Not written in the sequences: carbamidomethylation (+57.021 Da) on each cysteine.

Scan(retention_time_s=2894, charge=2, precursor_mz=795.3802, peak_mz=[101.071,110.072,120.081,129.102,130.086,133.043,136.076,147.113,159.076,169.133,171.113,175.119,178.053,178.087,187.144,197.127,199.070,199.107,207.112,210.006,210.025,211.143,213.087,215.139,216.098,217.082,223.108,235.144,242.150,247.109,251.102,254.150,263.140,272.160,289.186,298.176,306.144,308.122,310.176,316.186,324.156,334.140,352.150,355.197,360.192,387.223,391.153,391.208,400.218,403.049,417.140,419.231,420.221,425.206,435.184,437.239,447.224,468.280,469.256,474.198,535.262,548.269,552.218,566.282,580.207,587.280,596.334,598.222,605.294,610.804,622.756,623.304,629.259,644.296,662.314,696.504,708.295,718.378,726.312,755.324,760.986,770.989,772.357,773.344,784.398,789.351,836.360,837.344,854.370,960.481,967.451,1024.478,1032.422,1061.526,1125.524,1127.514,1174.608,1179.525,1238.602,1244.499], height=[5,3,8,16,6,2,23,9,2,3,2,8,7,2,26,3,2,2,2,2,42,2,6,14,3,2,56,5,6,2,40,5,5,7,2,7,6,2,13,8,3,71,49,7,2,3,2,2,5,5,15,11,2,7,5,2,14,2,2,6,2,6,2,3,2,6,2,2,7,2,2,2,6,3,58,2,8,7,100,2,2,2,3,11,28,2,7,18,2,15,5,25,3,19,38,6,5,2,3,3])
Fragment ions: 147.113 = y1, 310.176 = y2, 425.206 = y3, 629.259 = y5, 726.312 = y6, 854.370 = y7, 967.451 = y8, 1024.478 = y9, 1125.524 = y10, 1238.602 = y11, 251.102 = b2, 352.150 = b3, 566.282 = b5, 623.304 = b6, 129.102 = y1-18, 130.086 = y1-17, 662.314 = y6-64, 708.295 = y6-18, 836.360 = y7-18, 837.344 = y7-17, 960.481 = y9-64, 1061.526 = y10-64, 1174.608 = y11-64, 610.804 = y11-18^2+, 334.140 = b3-18, 447.224 = b4-18, 548.269 = b5-18, 605.294 = b6-18, 718.378 = b7-18, 223.108 = a2, 324.156 = a3, 159.076 = internal-TG, 171.113 = internal-GL, 187.144 = internal-TI-28, 197.127 = internal-TI-18, 215.139 = internal-TI, 242.150 = internal-LQ, 254.150 = internal-ITG-18, 272.160 = internal-ITG, 298.176 = internal-TIT-18, 316.186 = internal-TIT, 400.218 = internal-TGLQ, 580.207 = internal-PGM(ox)DY, 101.071 = Q immonium, 136.076 = Y immonium
Best hit: SYTITGLQPGM(ox)DYK, probability 0.99
PTMs: oxidation on M11
Molecular formula: C70H108N16O24S
Monoisotopic mass: 1588.7443 Da
Error: +1.0 ppm
Intensity explained: 73%
Bonds covered: 11 of 13
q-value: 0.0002
From protein: Fibronectin (FN1, A0ABI7ZUC0)
Residues: 1958-1971
Protein's organism: Felis catus

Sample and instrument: The origin of the sample is Felis catus. Sample conditions: strain: domestic short hair; material: kidney; health: AA amyloidosis with renal failure; setting: animal shelter. Protease: trypsin. Fragmentation was carried out by HCD, with Q Exactive as the instrument.